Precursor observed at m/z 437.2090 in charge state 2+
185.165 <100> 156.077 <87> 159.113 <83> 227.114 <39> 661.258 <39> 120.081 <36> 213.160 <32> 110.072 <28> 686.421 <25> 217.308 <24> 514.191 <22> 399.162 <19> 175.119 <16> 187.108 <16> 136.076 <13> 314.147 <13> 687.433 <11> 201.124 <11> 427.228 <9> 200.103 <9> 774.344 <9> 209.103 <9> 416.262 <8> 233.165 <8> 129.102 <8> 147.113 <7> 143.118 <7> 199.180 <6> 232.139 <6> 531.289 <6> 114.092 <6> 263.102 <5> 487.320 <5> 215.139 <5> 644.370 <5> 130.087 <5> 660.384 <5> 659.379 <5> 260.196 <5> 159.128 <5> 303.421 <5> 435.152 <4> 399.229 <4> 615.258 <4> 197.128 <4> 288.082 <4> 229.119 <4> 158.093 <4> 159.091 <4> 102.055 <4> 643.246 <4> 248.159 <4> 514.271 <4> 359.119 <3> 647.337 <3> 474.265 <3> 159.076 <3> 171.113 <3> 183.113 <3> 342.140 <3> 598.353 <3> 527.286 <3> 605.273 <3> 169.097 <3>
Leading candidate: VLFDGDAH
Certainty: 99%
Mods: none
Elemental formula: C39H56N10O13
Calculated mass: 872.4028 Da
Mass error: +0.7 ppm
Explained intensity: 53%
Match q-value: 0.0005
Taxon: Mus musculus
Order not shown by the fragments: none
What each peak is: 156.077 -> y1; 227.114 -> y2; 342.140 -> y3; 399.162 -> y4; 514.191 -> y5; 661.258 -> y6; 774.344 -> y7; 213.160 -> b2; 209.103 -> y2-H2O; 643.246 -> y6-H2O; 514.271 -> b5-H2O; 185.165 -> a2; 263.102 -> int(FD); 288.082 -> int(DGD); 359.119 -> int(DGDA); 435.152 -> int(FDGD); 110.072 -> immonium H; 120.081 -> immonium F

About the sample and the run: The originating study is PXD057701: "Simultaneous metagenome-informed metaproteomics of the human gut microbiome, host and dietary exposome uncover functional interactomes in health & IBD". The study's record names Homo sapiens and Mus musculus. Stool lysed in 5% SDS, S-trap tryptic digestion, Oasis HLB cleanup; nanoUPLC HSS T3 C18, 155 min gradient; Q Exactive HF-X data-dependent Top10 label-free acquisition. Protease for the digest: trypsin. Acquired with HCD fragmentation.